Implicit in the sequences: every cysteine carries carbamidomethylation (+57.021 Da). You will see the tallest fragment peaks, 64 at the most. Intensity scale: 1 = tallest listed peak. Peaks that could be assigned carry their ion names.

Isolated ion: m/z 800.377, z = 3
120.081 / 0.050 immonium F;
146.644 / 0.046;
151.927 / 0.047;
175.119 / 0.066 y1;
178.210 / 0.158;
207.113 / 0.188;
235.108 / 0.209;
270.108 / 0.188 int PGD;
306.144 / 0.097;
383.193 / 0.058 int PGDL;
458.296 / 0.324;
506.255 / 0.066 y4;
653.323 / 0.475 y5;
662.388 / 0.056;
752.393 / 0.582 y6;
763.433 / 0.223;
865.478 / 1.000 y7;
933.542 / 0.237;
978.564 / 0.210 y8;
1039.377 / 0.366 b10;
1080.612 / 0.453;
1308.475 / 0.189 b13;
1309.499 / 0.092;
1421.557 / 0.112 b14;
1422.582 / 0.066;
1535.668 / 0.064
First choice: GEGEPHMDGEPGDLIIVFTTER (0.90)
Modified residues: none | Calculated mass: 2398.1111 Da | Matched intensity: 60% | Bonds covered: 8 of 21 | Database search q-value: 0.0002 | Protein: DnaJ homolog shv (LOC113493285, A0A7E5VFE9) | Neutral mass: 2398.109 Da | Order not shown by the fragments: G1-E10, P11-D13, T19-E21

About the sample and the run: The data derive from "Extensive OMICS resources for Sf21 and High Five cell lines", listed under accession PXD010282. Species listed for the study: Spodoptera frugiperda and Trichoplusia ni. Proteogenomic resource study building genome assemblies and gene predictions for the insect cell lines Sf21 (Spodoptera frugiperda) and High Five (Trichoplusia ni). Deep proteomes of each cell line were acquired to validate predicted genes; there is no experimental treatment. Sample conditions: strain: High Five; material: cells; extract: tryptic peptides, high pH reversed-phase prefractionated; method: MaxQuant Andromeda peak list, HCD FTMS. The digest was prepared with trypsin. Fragments with a clear isotope pattern were recalculated as singly charged ions.